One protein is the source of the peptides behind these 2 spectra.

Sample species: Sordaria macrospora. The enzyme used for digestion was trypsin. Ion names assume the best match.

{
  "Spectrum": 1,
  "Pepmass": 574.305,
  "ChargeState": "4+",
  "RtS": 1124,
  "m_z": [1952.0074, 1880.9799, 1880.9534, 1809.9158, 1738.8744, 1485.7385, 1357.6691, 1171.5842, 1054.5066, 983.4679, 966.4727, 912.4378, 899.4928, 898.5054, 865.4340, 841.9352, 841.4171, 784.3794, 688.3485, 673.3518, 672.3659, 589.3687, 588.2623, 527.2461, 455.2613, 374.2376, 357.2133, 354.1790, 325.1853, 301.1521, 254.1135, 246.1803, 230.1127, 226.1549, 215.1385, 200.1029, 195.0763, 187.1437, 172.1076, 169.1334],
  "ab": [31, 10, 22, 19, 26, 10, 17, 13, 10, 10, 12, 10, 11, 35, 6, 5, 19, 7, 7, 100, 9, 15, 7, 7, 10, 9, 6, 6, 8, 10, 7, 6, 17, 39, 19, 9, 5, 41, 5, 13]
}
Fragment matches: 246.1803 y2, 374.2376 y3, 673.3518 y6, 898.5054 y8, 1171.5842 y11, 1357.6691 y13, 1485.7385 y14, 1738.8744 y17, 1809.9158 y18, 1880.9799 y19, 1952.0074 y20, 215.1385 b2, 357.2133 y3-NH3, 325.1853 b3-H2O, 187.1437 a2, 172.1076 internal-QA-CO, 200.1029 internal-QA, 226.1549 internal-PK, 230.1127 internal-TQ, 301.1521 internal-TQA, 527.2461 internal-PSN(deam)QV
Best candidate: LTQAAAGPVKADGSEPKPSN(deam)QVK 95%

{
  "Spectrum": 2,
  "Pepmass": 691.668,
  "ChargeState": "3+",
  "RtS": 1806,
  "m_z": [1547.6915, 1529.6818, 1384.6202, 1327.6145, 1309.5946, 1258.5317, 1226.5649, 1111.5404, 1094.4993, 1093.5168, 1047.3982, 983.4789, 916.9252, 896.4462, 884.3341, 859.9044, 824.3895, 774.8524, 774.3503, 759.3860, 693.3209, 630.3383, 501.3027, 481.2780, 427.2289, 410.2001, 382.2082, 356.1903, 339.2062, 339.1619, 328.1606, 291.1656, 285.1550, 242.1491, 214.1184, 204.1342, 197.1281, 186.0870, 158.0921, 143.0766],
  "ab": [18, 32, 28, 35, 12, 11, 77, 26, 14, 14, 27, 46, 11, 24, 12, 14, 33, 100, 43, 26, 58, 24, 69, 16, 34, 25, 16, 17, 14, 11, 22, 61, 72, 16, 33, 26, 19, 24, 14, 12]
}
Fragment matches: 204.1342 y2, 291.1656 y3, 501.3027 y5, 630.3383 y6, 759.3860 y7, 896.4462 y8, 983.4789 y9, 1111.5404 y10, 1226.5649 y11, 1327.6145 y12, 1384.6202 y13, 1547.6915 y14, 774.3503 y14²⁺, 242.1491 b3, 356.1903 b4, 427.2289 b5, 1093.5168 y10-H2O, 1094.4993 y10-NH3, 1309.5946 y12-H2O, 1529.6818 y14-H2O, 339.1619 b4-NH3, 410.2001 b5-NH3, 158.0921 internal-NA-CO, 186.0870 internal-NA, 214.1184 internal-VN, 285.1550 internal-AVN
Best candidate: AAVNAVYGTN(deam)QSHEEPISGK 98%

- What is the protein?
  Uncharacterized protein (SMACR_05340, A0A8S8ZSR6).

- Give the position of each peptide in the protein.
  AAVNAVYGTNQSHEEPISGK (32-51), LTQAAAGPVKADGSEPKPSNQVK (93-115).

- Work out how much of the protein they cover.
  That is 43 of 442 residues, so 10%.